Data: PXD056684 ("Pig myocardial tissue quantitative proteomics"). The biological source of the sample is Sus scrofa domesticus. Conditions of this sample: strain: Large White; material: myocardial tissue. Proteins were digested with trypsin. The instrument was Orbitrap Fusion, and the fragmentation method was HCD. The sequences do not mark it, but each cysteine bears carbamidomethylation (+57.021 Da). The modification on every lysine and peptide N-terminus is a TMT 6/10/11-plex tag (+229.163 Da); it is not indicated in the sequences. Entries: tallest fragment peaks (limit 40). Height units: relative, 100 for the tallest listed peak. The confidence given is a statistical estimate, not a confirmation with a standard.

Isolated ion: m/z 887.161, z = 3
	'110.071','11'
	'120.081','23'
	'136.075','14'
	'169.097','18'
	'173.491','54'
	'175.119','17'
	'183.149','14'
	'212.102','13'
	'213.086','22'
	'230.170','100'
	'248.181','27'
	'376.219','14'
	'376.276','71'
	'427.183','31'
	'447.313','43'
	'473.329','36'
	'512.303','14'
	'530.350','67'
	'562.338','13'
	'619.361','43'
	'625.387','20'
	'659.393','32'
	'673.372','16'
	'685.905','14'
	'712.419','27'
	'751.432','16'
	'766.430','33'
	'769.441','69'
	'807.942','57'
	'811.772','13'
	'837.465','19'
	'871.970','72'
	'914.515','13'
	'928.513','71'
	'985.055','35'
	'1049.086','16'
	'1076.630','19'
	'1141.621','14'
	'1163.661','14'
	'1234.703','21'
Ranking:
#1 GPQLSGPPISAPDVDLNLEGPK	0.99
Molecular formula: C113[13C]8H197N27[15N]2O37 | Explained intensity: 43% | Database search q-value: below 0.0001
Fragment assignments:
	'110.071','11' n/a
	'120.081','23' n/a
	'136.075','14' n/a
	'169.097','18' n/a
	'173.491','54' n/a
	'175.119','17' n/a
	'183.149','14' n/a
	'212.102','13' n/a
	'213.086','22' n/a
	'230.170','100' cleaved tag
	'248.181','27' n/a
	'376.219','14' n/a
	'376.276','71' y1
	'427.183','31' int(PDVD)
	'447.313','43' n/a
	'473.329','36' y2
	'512.303','14' b3
	'530.350','67' y3
	'562.338','13' n/a
	'619.361','43' n/a
	'625.387','20' b4
	'659.393','32' y4
	'673.372','16' n/a
	'685.905','14' n/a
	'712.419','27' b5
	'751.432','16' b6-H2O
	'766.430','33' n/a
	'769.441','69' b6
	'807.942','57' n/a
	'811.772','13' n/a
	'837.465','19' n/a
	'871.970','72' n/a
	'914.515','13' n/a
	'928.513','71' n/a
	'985.055','35' n/a
	'1049.086','16' n/a
	'1076.630','19' b9
	'1141.621','14' n/a
	'1163.661','14' b10
	'1234.703','21' b11